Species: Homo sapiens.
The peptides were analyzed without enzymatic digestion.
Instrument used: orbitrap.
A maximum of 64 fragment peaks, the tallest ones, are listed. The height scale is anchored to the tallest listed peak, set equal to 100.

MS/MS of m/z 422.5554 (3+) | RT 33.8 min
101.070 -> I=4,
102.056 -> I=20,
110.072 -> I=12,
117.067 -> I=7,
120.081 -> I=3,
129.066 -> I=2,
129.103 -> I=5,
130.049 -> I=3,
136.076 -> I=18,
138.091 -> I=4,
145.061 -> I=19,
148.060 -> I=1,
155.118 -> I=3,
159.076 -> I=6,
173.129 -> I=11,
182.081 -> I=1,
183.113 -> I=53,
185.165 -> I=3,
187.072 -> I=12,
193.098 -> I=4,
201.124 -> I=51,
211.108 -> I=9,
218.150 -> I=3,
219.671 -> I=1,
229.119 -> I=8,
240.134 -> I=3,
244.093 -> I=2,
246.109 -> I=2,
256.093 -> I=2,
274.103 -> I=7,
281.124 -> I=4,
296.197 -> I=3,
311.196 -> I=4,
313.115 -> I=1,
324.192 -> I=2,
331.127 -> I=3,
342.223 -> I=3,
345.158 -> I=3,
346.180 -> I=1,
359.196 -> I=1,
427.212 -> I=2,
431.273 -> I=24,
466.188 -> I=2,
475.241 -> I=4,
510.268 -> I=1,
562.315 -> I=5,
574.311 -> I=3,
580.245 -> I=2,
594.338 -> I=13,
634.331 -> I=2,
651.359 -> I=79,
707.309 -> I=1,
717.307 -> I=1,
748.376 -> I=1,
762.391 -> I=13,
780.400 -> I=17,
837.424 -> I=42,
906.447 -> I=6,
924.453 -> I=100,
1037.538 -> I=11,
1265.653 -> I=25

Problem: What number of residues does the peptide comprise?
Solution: 12 residues long.

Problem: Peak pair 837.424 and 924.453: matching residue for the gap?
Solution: The separation is 87.029, consistent with serine (S) at residue mass 87.032.

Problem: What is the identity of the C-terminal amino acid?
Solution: Alanine, symbol A.

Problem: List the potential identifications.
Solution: EVISGEGYGRKA
Confidence in the match: 99%

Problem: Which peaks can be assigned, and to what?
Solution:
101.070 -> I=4 [unknown],
102.056 -> I=20 [a1],
110.072 -> I=12 [unknown],
117.067 -> I=7 [internal SG-CO],
120.081 -> I=3 [unknown],
129.066 -> I=2 [unknown],
129.103 -> I=5 [unknown],
130.049 -> I=3 [unknown],
136.076 -> I=18 [immonium Y],
138.091 -> I=4 [unknown],
145.061 -> I=19 [internal SG],
148.060 -> I=1 [unknown],
155.118 -> I=3 [unknown],
159.076 -> I=6 [internal GE-CO],
173.129 -> I=11 [unknown],
182.081 -> I=1 [unknown],
183.113 -> I=53 [unknown],
185.165 -> I=3 [unknown],
187.072 -> I=12 [internal GE],
193.098 -> I=4 [unknown],
201.124 -> I=51 [a2],
211.108 -> I=9 [b2-H2O],
218.150 -> I=3 [y2],
219.671 -> I=1 [unknown],
229.119 -> I=8 [b2],
240.134 -> I=3 [unknown],
244.093 -> I=2 [internal GEG],
246.109 -> I=2 [unknown],
256.093 -> I=2 [internal SGE-H2O],
274.103 -> I=7 [internal SGE],
281.124 -> I=4 [unknown],
296.197 -> I=3 [unknown],
311.196 -> I=4 [unknown],
313.115 -> I=1 [unknown],
324.192 -> I=2 [b3-H2O],
331.127 -> I=3 [internal SGEG],
342.223 -> I=3 [internal GRK],
345.158 -> I=3 [unknown],
346.180 -> I=1 [unknown],
359.196 -> I=1 [unknown],
427.212 -> I=2 [unknown],
431.273 -> I=24 [y4],
466.188 -> I=2 [unknown],
475.241 -> I=4 [unknown],
510.268 -> I=1 [y10-H2O++],
562.315 -> I=5 [unknown],
574.311 -> I=3 [unknown],
580.245 -> I=2 [unknown],
594.338 -> I=13 [y5],
634.331 -> I=2 [y6-NH3],
651.359 -> I=79 [y6],
707.309 -> I=1 [unknown],
717.307 -> I=1 [unknown],
748.376 -> I=1 [unknown],
762.391 -> I=13 [y7-H2O],
780.400 -> I=17 [y7],
837.424 -> I=42 [y8],
906.447 -> I=6 [y9-H2O],
924.453 -> I=100 [y9],
1037.538 -> I=11 [y10],
1265.653 -> I=25 [parent]

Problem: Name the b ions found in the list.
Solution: b2.